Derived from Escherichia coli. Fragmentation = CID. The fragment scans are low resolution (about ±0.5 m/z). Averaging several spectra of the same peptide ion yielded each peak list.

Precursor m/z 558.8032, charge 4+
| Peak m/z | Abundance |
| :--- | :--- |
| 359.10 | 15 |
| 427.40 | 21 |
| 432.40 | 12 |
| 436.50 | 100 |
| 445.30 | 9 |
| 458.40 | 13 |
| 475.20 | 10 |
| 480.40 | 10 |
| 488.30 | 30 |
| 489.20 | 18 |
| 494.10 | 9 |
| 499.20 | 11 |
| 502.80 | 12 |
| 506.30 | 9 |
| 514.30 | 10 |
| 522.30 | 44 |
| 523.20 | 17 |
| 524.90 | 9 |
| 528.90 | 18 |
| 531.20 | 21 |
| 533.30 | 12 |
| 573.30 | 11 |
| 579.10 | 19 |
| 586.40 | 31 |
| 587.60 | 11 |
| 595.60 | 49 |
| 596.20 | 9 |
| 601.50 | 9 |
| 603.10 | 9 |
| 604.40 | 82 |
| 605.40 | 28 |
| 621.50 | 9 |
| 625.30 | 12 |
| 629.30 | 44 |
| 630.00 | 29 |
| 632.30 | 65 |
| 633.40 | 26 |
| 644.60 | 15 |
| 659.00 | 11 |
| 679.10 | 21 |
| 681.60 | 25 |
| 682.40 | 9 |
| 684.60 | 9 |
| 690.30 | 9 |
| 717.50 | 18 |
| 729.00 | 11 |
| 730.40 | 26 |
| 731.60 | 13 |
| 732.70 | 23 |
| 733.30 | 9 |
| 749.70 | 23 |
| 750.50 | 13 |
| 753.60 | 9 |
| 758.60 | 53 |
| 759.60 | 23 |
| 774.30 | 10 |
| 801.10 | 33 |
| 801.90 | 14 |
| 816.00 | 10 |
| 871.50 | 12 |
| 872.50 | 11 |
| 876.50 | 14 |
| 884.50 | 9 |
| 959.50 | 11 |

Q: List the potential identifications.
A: KEGAFVPFVTLGDPGIEQSLK (prob. 0.99)

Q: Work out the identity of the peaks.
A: 475.20 [y(4)] | 604.40 [y(5)] | 717.50 [y(6)] | 774.30 [y(7)] | 871.50 [y(8)] | 436.50 [y(8)^2+] | 522.30 [y(10)^2+] | 579.10 [y(11)^2+] | 629.30 [y(12)^2+] | 679.10 [y(13)^2+] | 801.10 [y(15)^2+] | 959.50 [y(18)^2+] | 533.30 [b(5)] | 632.30 [b(6)] | 876.50 [b(8)] | 595.60 [b(11)^2+] | 681.60 [b(13)^2+] | 758.60 [b(15)^2+] | 586.40 [b(11)-18^2+ or y(5)-18] | 605.40 [y(5) isotope] | 633.40 [b(6) isotope]

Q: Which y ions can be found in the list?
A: y4, y5, y6, y7, y8, y10, y11, y12, y13, y15 and y18.

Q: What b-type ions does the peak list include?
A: b5, b6, b8, b11, b13 and b15.

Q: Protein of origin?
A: Tryptophan synthase alpha chain (trpA, P0A877), residues 15 to 35.